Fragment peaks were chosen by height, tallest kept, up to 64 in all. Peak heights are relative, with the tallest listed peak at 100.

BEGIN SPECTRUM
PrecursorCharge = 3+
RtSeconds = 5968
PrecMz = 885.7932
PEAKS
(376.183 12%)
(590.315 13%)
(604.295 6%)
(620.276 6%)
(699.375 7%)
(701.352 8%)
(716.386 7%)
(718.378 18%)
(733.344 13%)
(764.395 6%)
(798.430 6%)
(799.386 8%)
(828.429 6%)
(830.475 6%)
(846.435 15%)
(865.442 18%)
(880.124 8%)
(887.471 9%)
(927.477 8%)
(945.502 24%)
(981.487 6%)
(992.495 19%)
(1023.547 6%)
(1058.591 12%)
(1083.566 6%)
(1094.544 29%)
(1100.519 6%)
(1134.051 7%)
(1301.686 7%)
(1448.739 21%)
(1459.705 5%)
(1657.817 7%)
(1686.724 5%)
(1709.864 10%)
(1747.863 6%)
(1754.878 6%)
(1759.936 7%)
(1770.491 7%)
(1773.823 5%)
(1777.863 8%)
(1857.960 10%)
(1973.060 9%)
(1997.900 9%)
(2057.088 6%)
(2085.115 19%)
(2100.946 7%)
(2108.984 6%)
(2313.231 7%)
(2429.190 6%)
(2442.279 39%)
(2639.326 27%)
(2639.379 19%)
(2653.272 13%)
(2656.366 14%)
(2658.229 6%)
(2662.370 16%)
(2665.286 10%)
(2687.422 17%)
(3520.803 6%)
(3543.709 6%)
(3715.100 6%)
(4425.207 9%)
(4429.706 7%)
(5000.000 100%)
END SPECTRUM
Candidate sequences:
1) FTNEQLIVLENFVDQLYALDDR | weak
2) FTNEQLIVLENFVNQLYALDDR isolated at M+1 | very weak
More than one peptide fits the precursor and some of the fragments.
What each peak is, assuming the first: 604.30 [y10(2+)], 620.28 [b5], 733.34 [b6], 799.39 [y13(2+)], 828.43 [b7-H2O], 846.44 [b7], 865.44 [y7], 927.48 [b8-H2O], 945.50 [b8], 1058.59 [b9], 1301.69 [b11], 1448.74 [b12]

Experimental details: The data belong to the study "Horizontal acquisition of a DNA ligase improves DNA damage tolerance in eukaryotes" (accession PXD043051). Species of origin: Adineta vaga. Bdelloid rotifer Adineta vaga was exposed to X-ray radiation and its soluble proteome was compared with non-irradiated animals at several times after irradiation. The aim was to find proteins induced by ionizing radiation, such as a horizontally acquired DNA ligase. Sample conditions: material: whole animal soluble protein extract. enzyme=trypsin. Which instrument? timsTOF Pro.